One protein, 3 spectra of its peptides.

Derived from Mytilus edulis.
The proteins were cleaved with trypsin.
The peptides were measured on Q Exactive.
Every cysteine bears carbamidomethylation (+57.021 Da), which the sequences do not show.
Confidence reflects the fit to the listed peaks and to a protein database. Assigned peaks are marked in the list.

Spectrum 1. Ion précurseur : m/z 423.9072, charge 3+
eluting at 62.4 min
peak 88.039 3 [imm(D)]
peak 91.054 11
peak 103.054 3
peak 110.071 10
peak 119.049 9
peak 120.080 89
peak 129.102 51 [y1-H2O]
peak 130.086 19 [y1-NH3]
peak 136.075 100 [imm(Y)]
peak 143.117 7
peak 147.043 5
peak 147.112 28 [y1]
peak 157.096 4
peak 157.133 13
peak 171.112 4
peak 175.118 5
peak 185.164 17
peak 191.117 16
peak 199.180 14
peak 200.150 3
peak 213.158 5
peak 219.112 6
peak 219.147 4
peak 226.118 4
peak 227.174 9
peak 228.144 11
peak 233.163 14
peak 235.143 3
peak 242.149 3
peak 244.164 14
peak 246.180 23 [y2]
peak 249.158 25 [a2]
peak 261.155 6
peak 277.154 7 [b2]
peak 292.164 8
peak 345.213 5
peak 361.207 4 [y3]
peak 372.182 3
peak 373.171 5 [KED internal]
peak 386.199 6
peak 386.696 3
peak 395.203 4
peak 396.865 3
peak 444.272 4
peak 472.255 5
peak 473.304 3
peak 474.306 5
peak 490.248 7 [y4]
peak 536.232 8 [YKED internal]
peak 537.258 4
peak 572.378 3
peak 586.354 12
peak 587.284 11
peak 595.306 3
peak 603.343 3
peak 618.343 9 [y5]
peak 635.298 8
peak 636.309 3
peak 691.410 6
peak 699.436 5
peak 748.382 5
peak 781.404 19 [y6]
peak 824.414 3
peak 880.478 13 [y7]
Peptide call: YLLVYKEDVK
Conf.: 0.99

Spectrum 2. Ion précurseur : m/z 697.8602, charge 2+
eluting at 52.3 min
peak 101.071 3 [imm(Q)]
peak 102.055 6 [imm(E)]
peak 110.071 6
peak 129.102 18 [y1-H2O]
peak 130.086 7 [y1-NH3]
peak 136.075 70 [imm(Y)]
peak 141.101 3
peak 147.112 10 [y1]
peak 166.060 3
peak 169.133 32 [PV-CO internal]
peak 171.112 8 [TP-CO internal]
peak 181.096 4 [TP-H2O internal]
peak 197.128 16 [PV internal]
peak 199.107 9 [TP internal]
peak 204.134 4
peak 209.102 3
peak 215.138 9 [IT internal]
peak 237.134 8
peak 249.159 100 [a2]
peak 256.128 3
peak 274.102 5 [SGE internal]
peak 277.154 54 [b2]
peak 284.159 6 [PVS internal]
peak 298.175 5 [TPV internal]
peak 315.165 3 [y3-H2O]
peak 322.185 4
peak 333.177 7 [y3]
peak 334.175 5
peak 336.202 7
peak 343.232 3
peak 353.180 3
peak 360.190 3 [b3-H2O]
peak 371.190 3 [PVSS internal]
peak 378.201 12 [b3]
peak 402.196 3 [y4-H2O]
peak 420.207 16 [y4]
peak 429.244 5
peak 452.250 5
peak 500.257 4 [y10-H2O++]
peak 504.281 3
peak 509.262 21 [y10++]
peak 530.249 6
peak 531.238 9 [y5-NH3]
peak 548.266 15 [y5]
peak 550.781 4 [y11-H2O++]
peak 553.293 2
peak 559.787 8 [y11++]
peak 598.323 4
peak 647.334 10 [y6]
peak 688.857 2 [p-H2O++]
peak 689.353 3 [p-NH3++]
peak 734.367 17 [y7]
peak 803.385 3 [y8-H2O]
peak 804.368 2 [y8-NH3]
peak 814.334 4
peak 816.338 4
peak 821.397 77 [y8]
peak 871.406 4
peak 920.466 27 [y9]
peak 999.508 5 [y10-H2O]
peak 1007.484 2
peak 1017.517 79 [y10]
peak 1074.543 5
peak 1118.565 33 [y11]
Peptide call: YITPVSSVQSGEK
Conf.: 0.99

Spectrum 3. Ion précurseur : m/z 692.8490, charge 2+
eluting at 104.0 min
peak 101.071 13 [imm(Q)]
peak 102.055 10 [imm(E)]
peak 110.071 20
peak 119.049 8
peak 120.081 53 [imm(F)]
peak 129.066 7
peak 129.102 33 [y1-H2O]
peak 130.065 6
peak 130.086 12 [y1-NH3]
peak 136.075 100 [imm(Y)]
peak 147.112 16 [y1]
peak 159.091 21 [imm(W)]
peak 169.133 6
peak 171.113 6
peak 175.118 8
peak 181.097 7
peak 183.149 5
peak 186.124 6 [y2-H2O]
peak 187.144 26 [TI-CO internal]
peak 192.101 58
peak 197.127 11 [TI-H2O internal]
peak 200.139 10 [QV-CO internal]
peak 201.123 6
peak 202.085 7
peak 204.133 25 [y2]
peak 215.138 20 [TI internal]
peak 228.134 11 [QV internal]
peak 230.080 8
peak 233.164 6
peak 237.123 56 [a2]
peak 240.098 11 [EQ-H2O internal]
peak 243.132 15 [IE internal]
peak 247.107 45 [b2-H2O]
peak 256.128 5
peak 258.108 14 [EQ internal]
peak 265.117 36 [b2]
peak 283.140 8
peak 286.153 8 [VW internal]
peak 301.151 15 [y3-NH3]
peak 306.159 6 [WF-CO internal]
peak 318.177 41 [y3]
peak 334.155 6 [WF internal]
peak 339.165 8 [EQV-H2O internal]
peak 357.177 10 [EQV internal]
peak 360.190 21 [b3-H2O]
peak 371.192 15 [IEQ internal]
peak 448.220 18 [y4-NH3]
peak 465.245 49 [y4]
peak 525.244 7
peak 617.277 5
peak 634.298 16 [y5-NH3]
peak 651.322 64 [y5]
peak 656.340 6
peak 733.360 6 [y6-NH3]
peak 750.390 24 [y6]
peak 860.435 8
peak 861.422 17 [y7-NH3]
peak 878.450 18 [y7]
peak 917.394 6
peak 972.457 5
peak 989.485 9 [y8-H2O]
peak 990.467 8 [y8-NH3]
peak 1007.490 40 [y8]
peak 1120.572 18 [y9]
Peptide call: YTIEQVWFNGK
Conf.: 0.99

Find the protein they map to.
Amine oxidase (MEDL_41478, A0A8S3TAR4).

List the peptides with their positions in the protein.
YITPVSSVQSGEK (86-98), YTIEQVWFNGK (131-141), YLLVYKEDVK (468-477).

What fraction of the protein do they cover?
The sequence coverage is 34 of 663 residues, equal to 5%.